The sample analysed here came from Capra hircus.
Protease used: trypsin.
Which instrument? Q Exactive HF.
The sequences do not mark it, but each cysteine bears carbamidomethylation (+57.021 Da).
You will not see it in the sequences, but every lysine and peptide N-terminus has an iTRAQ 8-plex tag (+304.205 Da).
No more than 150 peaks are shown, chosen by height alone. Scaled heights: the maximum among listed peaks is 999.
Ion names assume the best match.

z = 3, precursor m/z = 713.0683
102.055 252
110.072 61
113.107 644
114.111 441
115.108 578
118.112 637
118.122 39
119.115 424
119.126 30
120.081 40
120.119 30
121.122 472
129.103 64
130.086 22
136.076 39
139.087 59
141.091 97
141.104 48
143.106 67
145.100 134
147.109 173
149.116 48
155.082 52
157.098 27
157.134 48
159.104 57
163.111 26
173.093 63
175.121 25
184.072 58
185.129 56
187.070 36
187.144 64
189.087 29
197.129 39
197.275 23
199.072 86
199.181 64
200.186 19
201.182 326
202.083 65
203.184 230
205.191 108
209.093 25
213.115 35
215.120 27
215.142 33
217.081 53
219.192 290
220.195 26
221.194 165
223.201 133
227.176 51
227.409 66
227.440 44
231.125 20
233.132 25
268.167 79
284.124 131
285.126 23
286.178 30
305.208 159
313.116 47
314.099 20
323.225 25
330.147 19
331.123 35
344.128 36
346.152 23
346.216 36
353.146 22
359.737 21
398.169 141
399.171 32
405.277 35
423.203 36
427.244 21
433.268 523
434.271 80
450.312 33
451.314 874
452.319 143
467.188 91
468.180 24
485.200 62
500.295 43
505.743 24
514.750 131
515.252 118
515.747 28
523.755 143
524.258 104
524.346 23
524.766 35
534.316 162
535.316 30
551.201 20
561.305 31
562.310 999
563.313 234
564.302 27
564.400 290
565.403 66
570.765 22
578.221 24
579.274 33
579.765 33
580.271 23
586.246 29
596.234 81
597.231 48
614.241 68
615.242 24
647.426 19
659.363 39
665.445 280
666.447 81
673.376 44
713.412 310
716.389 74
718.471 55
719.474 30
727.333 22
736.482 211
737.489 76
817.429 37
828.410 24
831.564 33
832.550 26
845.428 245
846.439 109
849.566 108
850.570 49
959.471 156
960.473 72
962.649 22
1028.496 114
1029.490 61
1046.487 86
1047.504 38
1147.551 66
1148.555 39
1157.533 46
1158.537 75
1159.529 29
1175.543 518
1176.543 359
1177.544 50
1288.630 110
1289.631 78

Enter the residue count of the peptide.
Its length is 14 residues.

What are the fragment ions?
451.314 -> y1 | 564.400 -> y2 | 665.445 -> y3 | 736.482 -> y4 | 849.566 -> y5 | 962.649 -> y6 | 433.268 -> b1 | 562.310 -> b2 | 659.363 -> b3 | 716.389 -> b4 | 845.428 -> b5 | 959.471 -> b6 | 1046.487 -> b7 | 1175.543 -> b8 | 1288.630 -> b9 | 718.471 -> y4-H2O | 359.737 -> y4-H2O^2 | 831.564 -> y5-H2O | 832.550 -> y5-NH3 | 828.410 -> b5-NH3 | 1028.496 -> b7-H2O | 1157.533 -> b8-H2O | 405.277 -> a1 | 534.316 -> a2 | 817.429 -> a5 | 1147.551 -> a8 | 155.082 -> PG internal | 157.134 -> LA-CO internal | 173.093 -> AT internal | 184.072 -> NS-H2O internal | 185.129 -> LA internal | 187.070 -> GE internal | 189.087 -> SE-CO internal | 199.072 -> SE-H2O internal | 199.181 -> IL-CO internal | 202.083 -> NS internal | 217.081 -> SE internal | 227.176 -> IL internal | 284.124 -> EPG internal | 331.123 -> ENS internal | 485.200 -> PGENS internal | 614.241 -> PGENSE internal | 102.055 -> imm(E) | 113.107 -> reporter ion | 114.111 -> reporter ion | 115.108 -> reporter ion | 118.112 -> reporter ion | 118.122 -> reporter ion | 119.115 -> reporter ion | 120.119 -> reporter ion | 121.122 -> reporter ion | 200.186 -> IL-CO internal iso1 | 285.126 -> EPG internal iso1 | 434.271 -> b1 iso1 | 452.319 -> y1 iso1 | 535.316 -> a2 iso1 | 563.313 -> b2 iso1 | 565.403 -> y2 iso1 | 615.242 -> PGENSE internal iso1 | 666.447 -> y3 iso1 | 719.474 -> y4-H2O iso1 | 737.489 -> y4 iso1 | 850.570 -> y5 iso1 | 960.473 -> b6 iso1 | 1148.555 -> a8 iso1 | 1176.543 -> b8 iso1 | 1177.544 -> b8 iso2 | 1289.631 -> b9 iso1

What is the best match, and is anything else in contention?
QEPGENSEILATLK, firm, 99%

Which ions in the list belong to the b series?
b1, b2, b3, b4, b5, b6, b7, b8 and b9.

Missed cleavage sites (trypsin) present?
There are none.

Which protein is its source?
glutathione peroxidase (GPX3, A0A452FPN7), residues 110 to 123 (other genes whose proteins hold it: 2).

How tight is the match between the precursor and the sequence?
The deviation from the calculated m/z of 713.0702 is -2.7 ppm.